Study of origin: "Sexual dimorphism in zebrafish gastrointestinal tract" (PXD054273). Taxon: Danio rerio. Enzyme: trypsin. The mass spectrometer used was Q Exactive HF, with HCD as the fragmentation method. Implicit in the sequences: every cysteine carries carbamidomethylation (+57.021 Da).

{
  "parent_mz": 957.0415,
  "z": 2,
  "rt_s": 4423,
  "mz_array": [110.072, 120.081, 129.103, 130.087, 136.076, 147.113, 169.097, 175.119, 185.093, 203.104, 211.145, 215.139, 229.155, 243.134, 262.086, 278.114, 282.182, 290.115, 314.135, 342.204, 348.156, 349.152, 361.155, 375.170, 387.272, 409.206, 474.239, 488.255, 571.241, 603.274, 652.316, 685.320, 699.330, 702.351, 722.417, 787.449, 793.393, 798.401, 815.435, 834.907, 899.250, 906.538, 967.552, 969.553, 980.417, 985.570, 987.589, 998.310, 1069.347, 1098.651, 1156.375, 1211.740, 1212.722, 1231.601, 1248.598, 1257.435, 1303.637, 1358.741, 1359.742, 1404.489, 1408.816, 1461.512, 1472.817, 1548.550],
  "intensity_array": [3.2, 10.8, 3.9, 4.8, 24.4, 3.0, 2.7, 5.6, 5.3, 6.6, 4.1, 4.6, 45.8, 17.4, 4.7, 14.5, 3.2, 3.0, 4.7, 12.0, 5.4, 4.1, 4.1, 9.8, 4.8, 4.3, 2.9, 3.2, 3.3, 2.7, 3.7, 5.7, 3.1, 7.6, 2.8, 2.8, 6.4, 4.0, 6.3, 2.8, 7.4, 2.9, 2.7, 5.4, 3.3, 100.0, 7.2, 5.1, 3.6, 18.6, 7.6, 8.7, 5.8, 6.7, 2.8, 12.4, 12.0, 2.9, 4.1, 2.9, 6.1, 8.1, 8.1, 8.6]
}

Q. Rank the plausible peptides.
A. IEVVNM[Oxidation]LIPTSVVDIVR
Confidence: 99%

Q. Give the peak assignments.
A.
y1: 175.119
y3: 387.272
y9: 985.570
y10: 1098.651
y11: 1211.740
y13: 1472.817
b2: 243.134
b3: 342.204
b6: 702.351
b7: 815.435
y9-H2O: 967.552
y13-CH4SO: 1408.816
b6-NH3: 685.320
b7-NH3: 798.401
a2: 215.139
VNM[Oxidation] internal: 361.155
NM[Oxidation]L internal: 375.170
VNM[Oxidation]L internal: 474.239
NM[Oxidation]LI internal: 488.255